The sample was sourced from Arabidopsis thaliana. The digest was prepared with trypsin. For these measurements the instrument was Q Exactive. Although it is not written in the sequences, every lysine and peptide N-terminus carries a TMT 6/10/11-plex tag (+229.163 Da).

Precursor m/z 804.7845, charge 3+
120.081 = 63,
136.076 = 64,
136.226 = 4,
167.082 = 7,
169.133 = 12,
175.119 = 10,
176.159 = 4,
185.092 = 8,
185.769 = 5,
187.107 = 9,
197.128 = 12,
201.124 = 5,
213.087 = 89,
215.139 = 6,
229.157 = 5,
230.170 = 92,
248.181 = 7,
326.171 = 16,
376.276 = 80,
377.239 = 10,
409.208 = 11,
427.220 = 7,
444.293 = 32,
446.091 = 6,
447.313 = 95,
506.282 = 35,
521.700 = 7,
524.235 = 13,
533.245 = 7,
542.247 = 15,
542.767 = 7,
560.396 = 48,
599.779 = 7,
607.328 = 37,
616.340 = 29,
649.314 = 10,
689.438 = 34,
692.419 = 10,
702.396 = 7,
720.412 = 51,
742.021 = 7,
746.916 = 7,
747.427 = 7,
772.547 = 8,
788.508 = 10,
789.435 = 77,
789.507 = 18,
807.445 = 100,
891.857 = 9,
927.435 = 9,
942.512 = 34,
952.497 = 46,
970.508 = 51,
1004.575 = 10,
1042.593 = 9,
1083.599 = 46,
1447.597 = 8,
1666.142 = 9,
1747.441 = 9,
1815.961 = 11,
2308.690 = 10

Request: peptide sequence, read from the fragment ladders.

The precursor is at m/z 804.7845, its charge is 3+, and its neutral mass is 2411.332 Da.

From the C-terminus, the y series, with water plus one proton (19.018) as its origin:
y1 376.276: +357.258 = K(+229.16)
y2 447.313: +71.037 = A
y3 560.396: +113.083 = L/I
y4 689.438: +129.042 = E
y5 788.508: +99.070 = V
y7 1004.575: +216.067 = a gap that fits D + T, or E + S (order open)
What is left from the last y ion to MH+: 1407.76 = residues left unassigned

Starting from a proton (1.007), the b series reads from the N-terminus:
b1 377.239: +376.232 = F with the terminal +229.16
b2 506.282: +129.043 = E
b3 607.328: +101.046 = T
b4 720.412: +113.084 = L/I
b5 807.445: +87.033 = S
b6 970.508: +163.063 = Y
b7 1083.599: +113.091 = L/I

Across the two ladders, b 1083.599 to the complement of y 1004.575: 325.17 = residues left unassigned

So far the sequence reads FETLSYL[gap 325.17][gap 216.067]VELAK, with masses in place of the unread parts. I and L are not distinguished.

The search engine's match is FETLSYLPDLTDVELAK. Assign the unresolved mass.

The gap of 325.17 is PDL, calculated 325.164.
The gap of 216.067 is TD, calculated 216.075.
Whole peptide: calculated 2411.324 Da, measured 2411.332.

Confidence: secure, 99%
Marked peaks:
376.28  y1
447.31  y2
560.40  y3
689.44  y4
788.51  y5
1004.58  y7
377.24  b1
506.28  b2
607.33  b3
720.41  b4
807.45  b5
970.51  b6
1083.60  b7
702.40  b4-H2O
789.44  b5-H2O
952.50  b6-H2O
692.42  a4
942.51  a6
185.09  internal PD-CO
197.13  internal TL-H2O
201.12  internal LS
213.09  internal PD
215.14  internal TL
326.17  internal LPD
427.22  internal PDLT
542.25  internal PDLTD
120.08  F immonium
136.08  Y immonium
230.17  intact tag